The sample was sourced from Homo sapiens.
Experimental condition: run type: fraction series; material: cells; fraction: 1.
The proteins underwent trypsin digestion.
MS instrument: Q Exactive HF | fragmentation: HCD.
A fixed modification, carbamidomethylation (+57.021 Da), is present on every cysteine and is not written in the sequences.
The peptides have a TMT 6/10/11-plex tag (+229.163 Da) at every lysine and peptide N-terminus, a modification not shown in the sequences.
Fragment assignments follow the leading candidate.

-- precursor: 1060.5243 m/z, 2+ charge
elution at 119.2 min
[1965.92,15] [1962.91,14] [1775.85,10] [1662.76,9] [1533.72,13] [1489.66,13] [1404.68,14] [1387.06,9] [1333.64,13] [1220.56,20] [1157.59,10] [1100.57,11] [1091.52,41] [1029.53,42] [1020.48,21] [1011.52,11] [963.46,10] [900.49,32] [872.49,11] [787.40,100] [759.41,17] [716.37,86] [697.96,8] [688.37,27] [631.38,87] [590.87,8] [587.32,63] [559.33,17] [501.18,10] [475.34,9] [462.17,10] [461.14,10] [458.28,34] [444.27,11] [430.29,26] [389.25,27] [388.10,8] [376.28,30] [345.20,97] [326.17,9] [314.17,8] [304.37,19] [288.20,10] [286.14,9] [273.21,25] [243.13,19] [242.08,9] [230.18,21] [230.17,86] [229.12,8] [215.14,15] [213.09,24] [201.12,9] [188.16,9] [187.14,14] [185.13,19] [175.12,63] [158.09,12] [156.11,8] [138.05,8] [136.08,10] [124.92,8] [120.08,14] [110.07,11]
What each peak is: 175.12 (y1+), 288.20 (y2+), 389.25 (y3+), 631.38 (y5+), 963.46 (y8+), 1020.48 (y9+), 1091.52 (y10+), 1220.56 (y11+), 1333.64 (y12+), 1404.68 (y13+), 1533.72 (y14+), 1662.76 (y15+), 1775.85 (y16+), 345.20 (b1+), 458.28 (b2+), 587.32 (b3+), 716.37 (b4+), 787.40 (b5+), 900.49 (b6+), 1029.53 (b7+), 1100.57 (b8+), 1157.59 (b9+), 1489.66 (b12+), 158.09 (y1-NH3+), 1011.52 (b7-H2O+), 430.29 (a2+), 559.33 (a3+), 688.37 (a4+), 759.41 (a5+), 872.49 (a6+), 185.13 (internal AL), 187.14 (internal TL-CO), 201.12 (internal DL-CO), 215.14 (internal TL), 229.12 (internal DL), 243.13 (internal LE), 314.17 (internal EAL), 230.17 (intact tag)
Best match: DLEEALEAGGCDLETLR (almost certain, 99%)
Mods: only the fixed ones | Chemical formula: C85[13C]4H147N22[15N]O34S | Calculated mass: 2119.0306 Da | Mass error: +1.6 ppm | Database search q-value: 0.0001 | Protein: TBC1 domain family member 23 (TBC1D23, Q9NUY8) | Residues: 21-37 | Neutral mass: 2119.034 Da